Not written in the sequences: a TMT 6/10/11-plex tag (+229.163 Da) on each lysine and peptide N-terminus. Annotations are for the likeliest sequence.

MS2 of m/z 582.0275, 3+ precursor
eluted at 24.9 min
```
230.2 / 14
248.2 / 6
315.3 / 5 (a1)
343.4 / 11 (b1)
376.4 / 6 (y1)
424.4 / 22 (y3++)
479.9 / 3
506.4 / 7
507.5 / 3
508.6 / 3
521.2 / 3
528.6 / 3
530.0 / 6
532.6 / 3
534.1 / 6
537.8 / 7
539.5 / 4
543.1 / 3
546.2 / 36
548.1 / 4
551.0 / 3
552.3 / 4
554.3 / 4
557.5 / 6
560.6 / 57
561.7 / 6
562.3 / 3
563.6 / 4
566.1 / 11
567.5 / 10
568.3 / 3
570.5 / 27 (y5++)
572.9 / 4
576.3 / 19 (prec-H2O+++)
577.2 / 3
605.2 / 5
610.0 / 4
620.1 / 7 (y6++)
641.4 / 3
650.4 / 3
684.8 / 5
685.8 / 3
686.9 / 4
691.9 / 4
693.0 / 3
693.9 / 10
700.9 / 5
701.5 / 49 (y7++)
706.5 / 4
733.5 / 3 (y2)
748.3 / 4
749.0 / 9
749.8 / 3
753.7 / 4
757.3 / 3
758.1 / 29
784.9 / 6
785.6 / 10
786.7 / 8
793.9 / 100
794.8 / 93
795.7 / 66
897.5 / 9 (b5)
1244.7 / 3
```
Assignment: IYVYENKK, 99%
Mods: only the fixed ones | Chemical formula: C74[13C]12H137N14[15N]3O20 | Precursor error: +3.9 ppm | Share of listed intensity explained: 20% | Backbone bonds with an ion: 6 of 7 | Source protein: Ankyrin repeat and LEM domain-containing protein 2 (ANKLE2, Q86XL3) | Protein's organism: Homo sapiens

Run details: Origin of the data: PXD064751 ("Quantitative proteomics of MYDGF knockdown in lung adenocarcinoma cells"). The biological source of the sample is Homo sapiens. Protease: trypsin. Spectra were recorded on Orbitrap Fusion Lumos using CID fragmentation. Fragments were measured at unit resolution, so match them within 0.5 m/z.